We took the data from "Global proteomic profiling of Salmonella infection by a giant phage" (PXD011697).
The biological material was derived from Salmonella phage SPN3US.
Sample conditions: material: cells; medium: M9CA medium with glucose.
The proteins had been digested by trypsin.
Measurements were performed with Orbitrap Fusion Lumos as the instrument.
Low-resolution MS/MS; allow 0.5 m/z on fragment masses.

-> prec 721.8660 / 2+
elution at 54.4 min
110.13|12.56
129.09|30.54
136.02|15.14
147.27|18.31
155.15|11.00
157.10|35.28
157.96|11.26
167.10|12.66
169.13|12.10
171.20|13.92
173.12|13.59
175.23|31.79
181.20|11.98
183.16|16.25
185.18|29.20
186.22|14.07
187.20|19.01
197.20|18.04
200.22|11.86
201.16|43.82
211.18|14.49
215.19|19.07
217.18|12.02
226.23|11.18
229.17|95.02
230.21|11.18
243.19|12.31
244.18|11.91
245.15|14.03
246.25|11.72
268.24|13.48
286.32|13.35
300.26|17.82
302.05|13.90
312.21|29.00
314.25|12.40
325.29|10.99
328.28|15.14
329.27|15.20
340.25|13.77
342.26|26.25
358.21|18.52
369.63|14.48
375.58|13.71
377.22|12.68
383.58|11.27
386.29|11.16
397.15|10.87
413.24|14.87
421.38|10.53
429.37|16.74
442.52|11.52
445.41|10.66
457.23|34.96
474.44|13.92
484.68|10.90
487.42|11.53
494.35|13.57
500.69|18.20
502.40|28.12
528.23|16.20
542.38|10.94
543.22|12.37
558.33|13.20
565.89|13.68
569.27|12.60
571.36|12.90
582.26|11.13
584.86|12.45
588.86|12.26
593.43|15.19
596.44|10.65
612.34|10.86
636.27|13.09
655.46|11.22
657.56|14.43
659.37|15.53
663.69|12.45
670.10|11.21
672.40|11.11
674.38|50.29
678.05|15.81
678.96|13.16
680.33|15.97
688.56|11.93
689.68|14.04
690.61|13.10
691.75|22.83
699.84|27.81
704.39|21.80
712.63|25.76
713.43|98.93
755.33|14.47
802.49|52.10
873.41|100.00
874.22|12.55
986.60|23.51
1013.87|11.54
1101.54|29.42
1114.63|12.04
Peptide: VEIDIAQGDNAAAR
Confidence in the match: 99%
Competing matches: nothing close
Modifications: none | Intensity explained: 34% | Bond coverage: 10 of 13 | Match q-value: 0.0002 | Precursor neutral mass: 1441.717 Da
Ion assignments: 157.10 (y_1-18); 175.23 (y_1); 201.16 (a_2); 211.18 (b_2-18); 229.17 (b_2); 246.25 (y_2); 300.26 (y_3-17); 314.25 (a_3); 342.26 (b_3); 457.23 (b_4); 502.40 (y_5); 542.38 (a_5); 672.40 (y_13(2+)); 674.38 (y_7); 802.49 (y_8); 873.41 (y_9); 874.22 (y_9 M+1); 986.60 (y_10); 1101.54 (y_11)